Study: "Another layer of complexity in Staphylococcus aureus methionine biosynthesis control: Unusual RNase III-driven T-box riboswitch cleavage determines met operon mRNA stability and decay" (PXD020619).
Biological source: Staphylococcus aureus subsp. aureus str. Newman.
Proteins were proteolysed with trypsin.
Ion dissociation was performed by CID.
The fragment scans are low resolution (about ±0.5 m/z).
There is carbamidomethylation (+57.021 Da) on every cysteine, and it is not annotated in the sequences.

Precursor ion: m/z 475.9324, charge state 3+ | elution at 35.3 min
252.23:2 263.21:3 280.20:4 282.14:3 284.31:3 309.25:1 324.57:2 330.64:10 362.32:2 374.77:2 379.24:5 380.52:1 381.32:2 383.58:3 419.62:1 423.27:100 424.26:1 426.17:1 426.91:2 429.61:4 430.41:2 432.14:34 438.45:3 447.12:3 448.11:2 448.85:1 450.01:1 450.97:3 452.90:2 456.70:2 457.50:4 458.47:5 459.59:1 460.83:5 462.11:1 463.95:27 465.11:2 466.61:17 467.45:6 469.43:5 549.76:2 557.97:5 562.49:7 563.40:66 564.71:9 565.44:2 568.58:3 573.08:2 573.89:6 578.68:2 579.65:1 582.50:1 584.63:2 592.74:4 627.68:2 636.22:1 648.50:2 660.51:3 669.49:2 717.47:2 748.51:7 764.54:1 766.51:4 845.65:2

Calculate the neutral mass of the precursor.
1424.775 Da; that is (m/z − 1.00728) times 3.

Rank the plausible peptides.
1) LR[Label:13C(6)15N(4)]PGEPPTVENAK[Label:13C(6)15N(2)] (confidence 99%)

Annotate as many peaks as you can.
263.21 [b2-NH3], 280.20 [b2], 330.64 [b6^2], 379.24 [b7^2], 423.27 [y8-H2O^2], 432.14 [y8^2], 469.43 [y4], 563.40 [b5], 564.71 [y11-H2O^2], 568.58 [y5], 573.89 [y11^2], 660.51 [b6], 766.51 [y7]

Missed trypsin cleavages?
No, none.